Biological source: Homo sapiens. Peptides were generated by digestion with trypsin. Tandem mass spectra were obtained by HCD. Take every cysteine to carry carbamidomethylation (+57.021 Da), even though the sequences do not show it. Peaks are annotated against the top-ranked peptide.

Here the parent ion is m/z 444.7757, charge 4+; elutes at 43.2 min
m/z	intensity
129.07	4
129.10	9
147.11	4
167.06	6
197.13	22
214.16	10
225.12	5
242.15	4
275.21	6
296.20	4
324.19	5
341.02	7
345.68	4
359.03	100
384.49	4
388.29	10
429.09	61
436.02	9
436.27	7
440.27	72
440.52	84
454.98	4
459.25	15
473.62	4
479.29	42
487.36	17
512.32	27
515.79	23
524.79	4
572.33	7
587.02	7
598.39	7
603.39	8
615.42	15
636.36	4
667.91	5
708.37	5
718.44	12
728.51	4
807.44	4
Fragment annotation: y1 at 147.11; y2 at 275.21; y3 at 388.29; y4 at 487.36; y5 at 615.42; y6 at 728.51; y10 2+ at 603.39; y11 2+ at 667.91; y12 2+ at 718.44; y12 3+ at 479.29; y13 3+ at 512.32; y13 4+ at 384.49; b2 at 242.15; b6 at 708.37; b7 at 807.44; b9 2+ at 524.79; y1-H2O at 129.10; y5-NH3 at 598.39; b2-NH3 at 225.12; b3-NH3 at 324.19; b6-H2O 2+ at 345.68; b8-H2O 2+ at 459.25; b9-H2O 2+ at 515.79; b10-H2O 2+ at 572.33; b11-H2O 2+ at 636.36; a2 at 214.16; p-H2O 4+ at 440.27; p-NH3 4+ at 440.52
Rank 1: QIVTEHVQLLQVIKK
ID confidence: 99%
Runners-up: none
PTMs: none; Theoretical neutral mass: 1775.0669 Da; Precursor mass error: +3.8 ppm; Matched intensity: 64%; Cleavages seen: 12 of 14; Taxon: Homo sapiens